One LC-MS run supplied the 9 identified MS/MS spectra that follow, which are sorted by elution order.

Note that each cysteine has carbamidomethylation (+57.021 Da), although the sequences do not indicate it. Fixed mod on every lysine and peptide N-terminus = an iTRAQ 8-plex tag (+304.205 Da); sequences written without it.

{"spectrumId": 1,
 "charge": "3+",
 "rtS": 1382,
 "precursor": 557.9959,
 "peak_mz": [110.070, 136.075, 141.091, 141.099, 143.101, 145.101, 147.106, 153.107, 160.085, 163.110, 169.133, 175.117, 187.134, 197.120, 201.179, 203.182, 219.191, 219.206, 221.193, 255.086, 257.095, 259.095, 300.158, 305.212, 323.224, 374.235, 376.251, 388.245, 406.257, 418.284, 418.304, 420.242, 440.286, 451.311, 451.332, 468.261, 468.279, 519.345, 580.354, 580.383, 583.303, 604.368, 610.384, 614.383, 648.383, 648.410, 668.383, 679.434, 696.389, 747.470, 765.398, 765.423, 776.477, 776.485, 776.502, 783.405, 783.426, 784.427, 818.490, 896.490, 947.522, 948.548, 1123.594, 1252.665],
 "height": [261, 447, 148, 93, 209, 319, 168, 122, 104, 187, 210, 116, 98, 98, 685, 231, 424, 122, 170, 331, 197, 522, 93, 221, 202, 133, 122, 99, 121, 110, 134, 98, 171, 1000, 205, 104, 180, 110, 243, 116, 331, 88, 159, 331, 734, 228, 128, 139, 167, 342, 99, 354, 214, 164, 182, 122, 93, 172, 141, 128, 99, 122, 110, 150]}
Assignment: YDLSIPVEK
Reliability: high
Mods: only the fixed ones
Order not shown by the fragments: none
Fragment matches:
  451.311 y(1) +K
  580.354 y(2) +E
  679.434 y(3) +V
  776.485 y(4) +P
  468.279 b(1) +Y
  583.303 b(2) +D
  696.389 b(3) +L
  783.426 b(4) +S
  896.490 b(5) +I
  765.398 b(4)-H2O
  440.286 a(1)
  668.383 a(3)
  136.075 imm(Y)
  305.212 intact tag

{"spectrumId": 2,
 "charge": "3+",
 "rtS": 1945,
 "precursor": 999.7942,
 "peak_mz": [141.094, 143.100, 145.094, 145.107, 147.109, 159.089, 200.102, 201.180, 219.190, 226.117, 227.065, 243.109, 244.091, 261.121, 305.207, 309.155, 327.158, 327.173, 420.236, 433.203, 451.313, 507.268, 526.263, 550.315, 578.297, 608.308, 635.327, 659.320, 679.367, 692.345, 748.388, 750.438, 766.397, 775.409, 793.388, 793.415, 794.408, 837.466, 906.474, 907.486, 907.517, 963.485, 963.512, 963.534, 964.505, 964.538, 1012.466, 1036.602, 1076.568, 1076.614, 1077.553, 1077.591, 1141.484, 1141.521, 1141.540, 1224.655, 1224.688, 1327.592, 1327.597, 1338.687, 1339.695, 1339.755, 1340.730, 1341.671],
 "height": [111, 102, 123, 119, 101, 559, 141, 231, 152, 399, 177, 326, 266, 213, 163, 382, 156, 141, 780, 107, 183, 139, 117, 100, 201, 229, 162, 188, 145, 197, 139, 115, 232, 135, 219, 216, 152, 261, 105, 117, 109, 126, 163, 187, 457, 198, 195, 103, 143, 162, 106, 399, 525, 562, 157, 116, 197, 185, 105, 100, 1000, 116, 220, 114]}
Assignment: STDASMDEWLEGTAYAQSNANK
Reliability: fairly high
Mods: only the fixed ones
Order not shown by the fragments: S1-D3, M6-D7, L10-Q17, N19-N21
Fragment matches:
  451.313 y(1) +K
  750.438 y(4) +NAN
  837.466 y(5) +S
  608.308 b(3) +STD
  679.367 b(4) +A
  766.397 b(5) +S
  1012.466 b(7) +MD
  1141.484 b(8) +E
  1327.592 b(9) +W
  748.388 b(5)-H2O
  159.089 imm(W)

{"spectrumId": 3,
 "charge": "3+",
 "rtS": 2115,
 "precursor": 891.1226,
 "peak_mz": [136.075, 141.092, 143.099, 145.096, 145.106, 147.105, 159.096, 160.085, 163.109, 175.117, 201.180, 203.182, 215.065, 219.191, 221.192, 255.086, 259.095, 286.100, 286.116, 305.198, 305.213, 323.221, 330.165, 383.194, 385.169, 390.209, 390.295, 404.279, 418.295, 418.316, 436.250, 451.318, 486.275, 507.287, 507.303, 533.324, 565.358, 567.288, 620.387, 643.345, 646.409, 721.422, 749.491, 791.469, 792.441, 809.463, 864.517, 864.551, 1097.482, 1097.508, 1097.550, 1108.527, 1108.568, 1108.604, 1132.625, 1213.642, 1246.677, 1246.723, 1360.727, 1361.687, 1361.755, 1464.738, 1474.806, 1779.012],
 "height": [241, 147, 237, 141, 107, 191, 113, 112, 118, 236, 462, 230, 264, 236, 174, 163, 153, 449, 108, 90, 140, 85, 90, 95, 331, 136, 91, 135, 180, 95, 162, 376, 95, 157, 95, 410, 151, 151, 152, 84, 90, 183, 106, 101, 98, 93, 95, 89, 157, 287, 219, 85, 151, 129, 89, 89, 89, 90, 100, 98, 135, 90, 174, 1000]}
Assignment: MAITASNDLNEETIDALNK
Reliability: fairly high
Mods: only the fixed ones
Order not shown by the fragments: I3-T4, A5-D8, L9-E11, E12-I14, A16-L17
Fragment matches:
  451.318 y(1) +K
  565.358 y(2) +N
  749.491 y(4) +AL
  864.517 y(5) +D
  436.250 b(1) +M
  507.287 b(2) +A
  721.422 b(4) +IT
  1108.568 b(8)
  1464.738 b(11) +LNE
  305.213 intact tag

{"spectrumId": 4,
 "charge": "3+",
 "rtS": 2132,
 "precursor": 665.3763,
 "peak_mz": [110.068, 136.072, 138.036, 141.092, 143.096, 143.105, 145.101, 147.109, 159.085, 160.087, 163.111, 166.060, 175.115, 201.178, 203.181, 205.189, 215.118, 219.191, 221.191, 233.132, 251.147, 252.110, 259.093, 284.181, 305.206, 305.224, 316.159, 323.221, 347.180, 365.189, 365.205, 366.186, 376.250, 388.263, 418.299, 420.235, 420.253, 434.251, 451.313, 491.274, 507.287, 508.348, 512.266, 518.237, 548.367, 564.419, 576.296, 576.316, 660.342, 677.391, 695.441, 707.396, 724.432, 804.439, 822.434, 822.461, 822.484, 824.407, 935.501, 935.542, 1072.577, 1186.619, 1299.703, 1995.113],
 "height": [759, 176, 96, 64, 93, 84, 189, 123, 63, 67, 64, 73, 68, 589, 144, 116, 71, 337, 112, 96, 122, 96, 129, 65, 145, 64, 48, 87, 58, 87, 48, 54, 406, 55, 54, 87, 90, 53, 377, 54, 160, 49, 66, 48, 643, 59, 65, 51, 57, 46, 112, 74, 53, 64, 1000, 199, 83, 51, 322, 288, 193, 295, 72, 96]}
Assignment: AMSLDIHNLFPK
Reliability: high
Mods: only the fixed ones
Order not shown by the fragments: S3-L4
Fragment matches:
  451.313 y(1) +K
  548.367 y(2) +P
  695.441 y(3) +F
  376.250 b(1) +A
  507.287 b(2) +M
  707.396 b(4) +SL
  822.434 b(5) +D
  935.501 b(6) +I
  1072.577 b(7) +H
  1186.619 b(8) +N
  1299.703 b(9) +L
  576.316 b(3)-H2O
  252.110 internal HN
  110.068 imm(H)

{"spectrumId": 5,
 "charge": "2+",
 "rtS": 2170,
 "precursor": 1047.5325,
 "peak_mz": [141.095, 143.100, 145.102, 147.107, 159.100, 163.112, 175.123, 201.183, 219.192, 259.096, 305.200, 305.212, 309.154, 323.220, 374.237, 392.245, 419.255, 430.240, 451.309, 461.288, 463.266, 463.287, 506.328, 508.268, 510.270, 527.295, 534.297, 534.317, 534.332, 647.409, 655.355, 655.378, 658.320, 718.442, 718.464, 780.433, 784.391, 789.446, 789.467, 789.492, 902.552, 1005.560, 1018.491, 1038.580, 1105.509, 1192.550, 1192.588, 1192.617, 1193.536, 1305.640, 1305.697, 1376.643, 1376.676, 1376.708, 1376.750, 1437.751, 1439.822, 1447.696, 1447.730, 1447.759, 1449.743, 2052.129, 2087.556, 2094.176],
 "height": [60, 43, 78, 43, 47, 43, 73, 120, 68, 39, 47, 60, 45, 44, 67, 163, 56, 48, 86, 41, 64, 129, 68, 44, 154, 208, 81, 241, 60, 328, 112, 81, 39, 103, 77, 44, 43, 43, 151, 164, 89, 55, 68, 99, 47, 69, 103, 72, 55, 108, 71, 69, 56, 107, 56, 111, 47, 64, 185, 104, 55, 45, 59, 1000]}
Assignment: SAAIAALSSSFEQPPSAR
Reliability: high
Mods: only the fixed ones
Order not shown by the fragments: S10-F11, P15-R18
Fragment matches:
  430.240 y(4)
  527.295 y(5) +P
  655.355 y(6) +Q
  784.391 y(7) +E
  1018.491 y(9) +SF
  1105.509 y(10) +S
  1192.550 y(11) +S
  1305.640 y(12) +L
  1376.676 y(13) +A
  1447.730 y(14) +A
  392.245 b(1) +S
  463.287 b(2) +A
  534.317 b(3) +A
  647.409 b(4) +I
  718.442 b(5) +A
  789.467 b(6) +A
  902.552 b(7) +L
  510.270 y(5)-NH3
  506.328 a(3)
  305.212 intact tag

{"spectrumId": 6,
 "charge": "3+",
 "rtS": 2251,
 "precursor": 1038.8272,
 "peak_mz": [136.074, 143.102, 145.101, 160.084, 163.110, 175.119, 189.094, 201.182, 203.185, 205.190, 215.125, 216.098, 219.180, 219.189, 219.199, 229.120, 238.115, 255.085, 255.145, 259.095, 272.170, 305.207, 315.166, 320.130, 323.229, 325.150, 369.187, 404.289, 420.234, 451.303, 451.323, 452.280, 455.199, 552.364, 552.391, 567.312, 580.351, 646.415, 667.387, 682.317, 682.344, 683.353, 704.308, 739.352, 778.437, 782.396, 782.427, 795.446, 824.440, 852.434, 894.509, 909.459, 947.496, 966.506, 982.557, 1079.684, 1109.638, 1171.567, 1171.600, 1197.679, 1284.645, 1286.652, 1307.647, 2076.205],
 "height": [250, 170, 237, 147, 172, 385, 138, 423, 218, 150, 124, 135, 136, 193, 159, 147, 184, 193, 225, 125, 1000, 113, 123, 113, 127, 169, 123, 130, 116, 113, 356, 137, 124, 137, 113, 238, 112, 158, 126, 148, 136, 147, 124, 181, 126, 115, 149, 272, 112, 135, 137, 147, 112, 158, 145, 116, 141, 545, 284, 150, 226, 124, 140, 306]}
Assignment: FDDGLGFDIPSASYSESQVQDTK
Reliability: high
Mods: only the fixed ones
Order not shown by the fragments: F7-D8, P10-Q18
Fragment matches:
  451.323 y(1) +K
  552.364 y(2) +T
  667.387 y(3) +D
  795.446 y(4) +Q
  894.509 y(5) +V
  452.280 b(1) +F
  567.312 b(2) +D
  682.344 b(3) +D
  739.352 b(4) +G
  852.434 b(5) +L
  909.459 b(6) +G
  1171.567 b(8) +FD
  1284.645 b(9) +I
  778.437 y(4)-NH3
  824.440 a(5)
  315.166 internal SQV
  136.074 imm(Y)

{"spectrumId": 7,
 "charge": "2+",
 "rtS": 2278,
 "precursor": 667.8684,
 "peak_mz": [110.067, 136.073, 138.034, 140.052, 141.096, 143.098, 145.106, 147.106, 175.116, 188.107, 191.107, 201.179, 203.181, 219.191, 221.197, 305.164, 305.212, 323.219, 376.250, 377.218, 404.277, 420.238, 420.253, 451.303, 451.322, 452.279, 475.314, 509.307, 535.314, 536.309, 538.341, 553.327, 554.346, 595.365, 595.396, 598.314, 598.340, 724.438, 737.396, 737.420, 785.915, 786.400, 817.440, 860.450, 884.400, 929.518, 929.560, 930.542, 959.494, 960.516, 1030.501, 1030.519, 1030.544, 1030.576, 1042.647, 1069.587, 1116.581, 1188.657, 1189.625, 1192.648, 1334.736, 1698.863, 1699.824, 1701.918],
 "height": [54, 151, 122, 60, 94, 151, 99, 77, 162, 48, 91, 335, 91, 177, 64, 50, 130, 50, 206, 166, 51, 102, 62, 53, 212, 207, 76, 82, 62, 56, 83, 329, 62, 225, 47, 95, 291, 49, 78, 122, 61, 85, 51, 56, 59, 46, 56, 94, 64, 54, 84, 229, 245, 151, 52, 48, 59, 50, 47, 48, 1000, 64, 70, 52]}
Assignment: AVFDLYFR
Reliability: fairly high
Mods: only the fixed ones
Order not shown by the fragments: F3-D4, L5-F7
Fragment matches:
  175.116 y(1) +R
  598.340 y(4) +LYF
  959.494 y(7) +VFD
  376.250 b(1) +A
  475.314 b(2) +V
  737.420 b(4) +FD
  305.164 y(2)-NH3
  1334.736 p
  136.073 imm(Y)
  305.212 intact tag

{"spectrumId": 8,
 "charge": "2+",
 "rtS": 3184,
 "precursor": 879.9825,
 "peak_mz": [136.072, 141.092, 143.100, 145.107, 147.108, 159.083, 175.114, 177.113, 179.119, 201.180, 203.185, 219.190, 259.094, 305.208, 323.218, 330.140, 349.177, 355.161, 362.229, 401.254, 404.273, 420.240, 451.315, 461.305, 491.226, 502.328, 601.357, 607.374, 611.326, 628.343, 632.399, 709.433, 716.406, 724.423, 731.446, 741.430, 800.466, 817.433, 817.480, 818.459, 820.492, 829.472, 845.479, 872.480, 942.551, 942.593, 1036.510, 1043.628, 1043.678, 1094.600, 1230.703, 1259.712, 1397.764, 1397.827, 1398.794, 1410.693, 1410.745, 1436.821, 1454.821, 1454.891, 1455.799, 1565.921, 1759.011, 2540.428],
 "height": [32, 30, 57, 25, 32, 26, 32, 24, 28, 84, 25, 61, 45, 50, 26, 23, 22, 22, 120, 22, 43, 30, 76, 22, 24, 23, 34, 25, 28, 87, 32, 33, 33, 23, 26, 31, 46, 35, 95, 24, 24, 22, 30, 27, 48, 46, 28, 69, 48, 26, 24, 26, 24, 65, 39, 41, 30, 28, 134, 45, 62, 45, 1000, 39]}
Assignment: GPAADLIPVLFGER
Reliability: fairly high
Mods: only the fixed ones
Order not shown by the fragments: P2-A4, P8-F11, G12-R14
Fragment matches:
  1043.628 y(9)
  1397.764 y(13)
  362.229 b(1) +G
  601.357 b(4) +PAA
  829.472 b(6) +DL
  942.551 b(7) +I
  1398.794 b(11)
  491.226 y(4)-NH3
  502.328 a(3)
  305.208 intact tag

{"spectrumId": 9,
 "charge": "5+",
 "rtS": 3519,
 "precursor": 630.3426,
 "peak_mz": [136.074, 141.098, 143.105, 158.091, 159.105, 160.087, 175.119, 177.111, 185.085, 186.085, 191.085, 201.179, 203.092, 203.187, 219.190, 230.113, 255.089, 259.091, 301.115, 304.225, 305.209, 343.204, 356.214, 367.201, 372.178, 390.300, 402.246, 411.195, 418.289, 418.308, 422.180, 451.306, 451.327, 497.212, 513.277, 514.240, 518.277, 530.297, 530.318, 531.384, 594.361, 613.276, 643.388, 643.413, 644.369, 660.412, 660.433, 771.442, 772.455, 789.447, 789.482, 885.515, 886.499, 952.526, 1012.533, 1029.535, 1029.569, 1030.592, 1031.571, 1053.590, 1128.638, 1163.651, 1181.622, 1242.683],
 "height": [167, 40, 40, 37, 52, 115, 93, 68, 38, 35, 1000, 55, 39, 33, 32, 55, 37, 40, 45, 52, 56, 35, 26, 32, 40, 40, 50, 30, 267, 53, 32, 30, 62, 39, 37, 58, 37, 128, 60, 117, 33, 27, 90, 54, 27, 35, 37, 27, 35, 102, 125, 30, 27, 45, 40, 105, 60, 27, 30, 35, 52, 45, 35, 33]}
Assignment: LLEEYTQILVVNADNVGSNQLQNIR
Reliability: high
Mods: only the fixed ones
Order not shown by the fragments: I8-V16, G17-N19, N23-I24
Fragment matches:
  175.119 y(1) +R
  402.246 y(3) +NI
  530.297 y(4) +Q
  643.388 y(5) +L
  771.442 y(6) +Q
  1029.535 y(9) +GSN
  418.289 b(1) +L
  531.384 b(2) +L
  660.433 b(3) +E
  789.482 b(4) +E
  952.526 b(5) +Y
  1053.590 b(6) +T
  1181.622 b(7) +Q
  158.091 y(1)-NH3
  513.277 y(4)-NH3
  1012.533 y(9)-NH3
  390.300 a(1)
  301.115 internal NAD
  372.178 internal LEE
  136.074 imm(Y)

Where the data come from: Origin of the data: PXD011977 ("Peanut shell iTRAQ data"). The sample is from Arachis hypogaea. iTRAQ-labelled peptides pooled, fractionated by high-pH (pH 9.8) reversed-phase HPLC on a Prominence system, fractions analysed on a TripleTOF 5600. Sample details: run type: fraction series; material: shell; extract: high-pH reversed-phase peptide fraction; itraq channels: mixed treatment conditions. Enzyme: trypsin. For these measurements the instrument was TripleTOF 5600.